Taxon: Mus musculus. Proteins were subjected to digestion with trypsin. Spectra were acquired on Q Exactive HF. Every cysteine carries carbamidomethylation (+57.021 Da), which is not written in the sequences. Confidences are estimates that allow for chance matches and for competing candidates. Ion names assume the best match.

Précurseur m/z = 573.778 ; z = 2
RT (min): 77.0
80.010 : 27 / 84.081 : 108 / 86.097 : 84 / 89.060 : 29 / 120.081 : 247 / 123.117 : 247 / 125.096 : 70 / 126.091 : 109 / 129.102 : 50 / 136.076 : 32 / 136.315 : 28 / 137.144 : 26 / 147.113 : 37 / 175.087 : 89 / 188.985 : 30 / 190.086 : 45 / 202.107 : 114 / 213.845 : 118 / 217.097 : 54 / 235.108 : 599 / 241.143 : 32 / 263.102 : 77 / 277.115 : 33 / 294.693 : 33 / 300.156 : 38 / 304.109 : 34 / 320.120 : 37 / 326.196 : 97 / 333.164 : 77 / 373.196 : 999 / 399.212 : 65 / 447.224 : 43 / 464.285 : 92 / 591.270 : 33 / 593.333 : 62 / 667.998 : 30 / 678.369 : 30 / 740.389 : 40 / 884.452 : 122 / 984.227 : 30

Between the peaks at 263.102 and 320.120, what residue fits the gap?
The distance between the peaks is 57.018, which fits the residue mass of glycine (G), 57.021.

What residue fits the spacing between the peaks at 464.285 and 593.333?
The step is 129.048; glutamate (E) has residue mass 129.043 and matches it.

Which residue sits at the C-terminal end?
Lysine [K].

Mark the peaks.
- 147.11: y1 +K
- 464.29: y3 +K[+42.0106]F
- 593.33: y4 +E
- 740.39: y5 +F
- 884.45: y7 +GS
- 263.10: b2 +DF
- 320.12: b3 +G
- 129.10: y1-18
- 235.11: a2
- 447.22: internal-FEK[+42.0106]
- 84.08: immonium K-17
- 120.08: immonium F
- 126.09: immonium K(ac)-17

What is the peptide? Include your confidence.
DFGSFEK[+42.0106]FK
Probability correct: 0.99

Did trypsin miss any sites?
No, none.